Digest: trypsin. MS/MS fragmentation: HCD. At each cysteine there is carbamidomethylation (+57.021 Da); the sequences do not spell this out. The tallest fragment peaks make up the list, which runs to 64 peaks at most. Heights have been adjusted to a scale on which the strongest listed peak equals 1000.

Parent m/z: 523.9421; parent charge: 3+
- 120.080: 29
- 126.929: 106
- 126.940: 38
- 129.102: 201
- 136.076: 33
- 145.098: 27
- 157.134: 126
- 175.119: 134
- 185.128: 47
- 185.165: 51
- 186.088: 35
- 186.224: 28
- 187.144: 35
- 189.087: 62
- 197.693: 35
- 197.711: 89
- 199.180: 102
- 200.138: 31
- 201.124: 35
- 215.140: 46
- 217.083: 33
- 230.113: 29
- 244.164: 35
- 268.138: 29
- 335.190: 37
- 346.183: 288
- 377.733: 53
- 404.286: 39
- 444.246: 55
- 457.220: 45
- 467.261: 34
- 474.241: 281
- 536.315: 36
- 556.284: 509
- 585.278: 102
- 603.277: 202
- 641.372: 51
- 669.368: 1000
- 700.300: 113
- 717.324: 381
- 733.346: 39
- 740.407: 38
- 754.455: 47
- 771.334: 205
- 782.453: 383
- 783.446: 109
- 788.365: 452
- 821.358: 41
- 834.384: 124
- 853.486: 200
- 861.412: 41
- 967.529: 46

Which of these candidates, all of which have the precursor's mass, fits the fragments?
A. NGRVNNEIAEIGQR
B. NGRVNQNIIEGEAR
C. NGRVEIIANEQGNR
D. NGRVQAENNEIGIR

NGRVEIIANEQGNR, labeled C. Count of matched b and y ions: 1 for A, 1 for B, 12 for C and 1 for D.

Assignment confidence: 99%
Peak assignments: {"157.13": "internal IA-CO", "175.12": "y1", "185.13": "internal IA", "186.09": "internal AN", "335.19": "b6++", "346.18": "y3", "457.22": "y4-NH3", "474.24": "y4", "556.28": "b5", "585.28": "y5-H2O", "603.28": "y5", "641.37": "a6", "669.37": "b6", "700.30": "y6-NH3", "717.32": "y6", "754.46": "a7", "771.33": "y7-NH3", "782.45": "b7", "788.37": "y7", "853.49": "b8", "967.53": "b9"}